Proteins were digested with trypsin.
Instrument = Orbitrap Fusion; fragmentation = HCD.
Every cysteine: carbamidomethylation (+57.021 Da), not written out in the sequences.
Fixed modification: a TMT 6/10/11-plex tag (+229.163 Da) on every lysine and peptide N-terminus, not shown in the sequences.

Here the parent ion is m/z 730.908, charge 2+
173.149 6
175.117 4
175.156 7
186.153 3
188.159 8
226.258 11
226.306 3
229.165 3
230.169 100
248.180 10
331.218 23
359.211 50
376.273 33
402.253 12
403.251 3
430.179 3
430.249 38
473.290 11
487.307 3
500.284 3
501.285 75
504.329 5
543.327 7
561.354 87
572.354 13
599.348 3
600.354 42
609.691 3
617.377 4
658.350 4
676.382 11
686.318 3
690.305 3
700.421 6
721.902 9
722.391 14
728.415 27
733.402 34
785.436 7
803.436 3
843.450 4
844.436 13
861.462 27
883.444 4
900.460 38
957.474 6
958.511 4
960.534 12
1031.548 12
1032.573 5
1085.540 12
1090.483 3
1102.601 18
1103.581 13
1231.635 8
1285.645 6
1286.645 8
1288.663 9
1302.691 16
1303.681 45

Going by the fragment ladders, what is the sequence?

Precursor at m/z 730.908 and 2+, hence neutral mass 1459.801 Da.

From a start of water plus a proton (19.018), the y ions read from the C-terminal end:
y1 376.273: +357.255 = K(+229.16)
y2 504.329: +128.056 = Q
y3 561.354: +57.025 = G
y4 676.382: +115.028 = D
y5 733.402: +57.020 = G
y6 861.462: +128.060 = Q
y7 960.534: +99.072 = V
y9 1102.601: +142.067 = perhaps A + A
Subtracting the last y ion from MH+: 358.21 = E with the terminal +229.16

b ladder (N-terminus first), start = proton (1.007):
b1 359.211: +358.204 = E with the terminal +229.16
b2 430.249: +71.038 = A
b3 501.285: +71.036 = A
b4 600.354: +99.069 = V
b5 728.415: +128.061 = Q
b6 785.436: +57.021 = G
b7 900.460: +115.024 = D
b8 957.474: +57.014 = G
b9 1085.540: +128.066 = Q
What remains between the final b ion and the whole peptide (MH+, less water)? 357.26 = K(+229.16)

The sequence assigned to this spectrum is EAAVQGDGQK, and its computed mass is 1459.804 Da.

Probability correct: 99%
Peaks accounted for: whole tag at 230.169; a1 at 331.218; b1 at 359.211; y1 at 376.273; a2 at 402.253; b2 at 430.249; a3 at 473.290; y2-NH3 at 487.307; b3 at 501.285; y2 at 504.329; y3 at 561.354; b4 at 600.354; y4 at 676.382; a5 at 700.421; precursor-H2O(2+) at 721.902; precursor-NH3(2+) at 722.391; b5 at 728.415; y5 at 733.402; b6 at 785.436; y6-H2O at 843.450; y6-NH3 at 844.436; y6 at 861.462; b7 at 900.460; b8 at 957.474; y7 at 960.534; b9 at 1085.540; y9 at 1102.601